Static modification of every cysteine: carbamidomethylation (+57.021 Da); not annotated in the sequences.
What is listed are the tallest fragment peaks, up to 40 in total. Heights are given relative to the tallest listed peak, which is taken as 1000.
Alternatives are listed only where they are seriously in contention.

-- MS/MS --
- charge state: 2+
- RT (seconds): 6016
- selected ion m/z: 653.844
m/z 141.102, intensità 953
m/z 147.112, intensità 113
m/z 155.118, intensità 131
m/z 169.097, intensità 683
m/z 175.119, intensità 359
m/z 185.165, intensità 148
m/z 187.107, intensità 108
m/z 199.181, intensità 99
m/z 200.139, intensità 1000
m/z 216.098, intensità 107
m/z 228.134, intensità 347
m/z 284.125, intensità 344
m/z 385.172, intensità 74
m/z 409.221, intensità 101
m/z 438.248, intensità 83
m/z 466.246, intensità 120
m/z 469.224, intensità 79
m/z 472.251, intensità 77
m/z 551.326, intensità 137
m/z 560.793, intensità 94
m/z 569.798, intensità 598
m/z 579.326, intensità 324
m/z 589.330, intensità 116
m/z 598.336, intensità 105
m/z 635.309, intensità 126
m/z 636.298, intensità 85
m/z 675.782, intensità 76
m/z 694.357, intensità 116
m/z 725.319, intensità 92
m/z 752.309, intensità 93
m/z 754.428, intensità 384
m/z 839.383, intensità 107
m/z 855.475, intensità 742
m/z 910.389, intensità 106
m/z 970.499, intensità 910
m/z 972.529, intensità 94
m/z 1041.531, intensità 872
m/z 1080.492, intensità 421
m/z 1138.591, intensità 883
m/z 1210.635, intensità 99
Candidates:
  PAPADTGVYFIR	high, 99%
Modified residues: none
Molecular formula: C61H91N15O17
Share of listed intensity explained: 61%
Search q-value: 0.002
Protein match: UDP-3-O-acyl-N-acetylglucosamine deacetylase (lpxC, Q6MKC0)
Organism: Bdellovibrio bacteriovorus
Observed mass: 1305.673 Da
Order not fixed by the main ion series: P1-A2, G7-V8, Y9-I11
Peak assignments: [(141.102, "a2"), (169.097, "b2"), (175.119, "y1"), (284.125, "int. PAD"), (385.172, "int. PADT"), (560.793, "y10-H2O²⁺"), (569.798, "y10²⁺"), (598.336, "y4"), (754.428, "y6"), (855.475, "y7"), (970.499, "y8"), (1041.531, "y9"), (1138.591, "y10")]

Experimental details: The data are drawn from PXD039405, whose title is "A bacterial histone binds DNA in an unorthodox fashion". Digested with trypsin. Fragmented using HCD.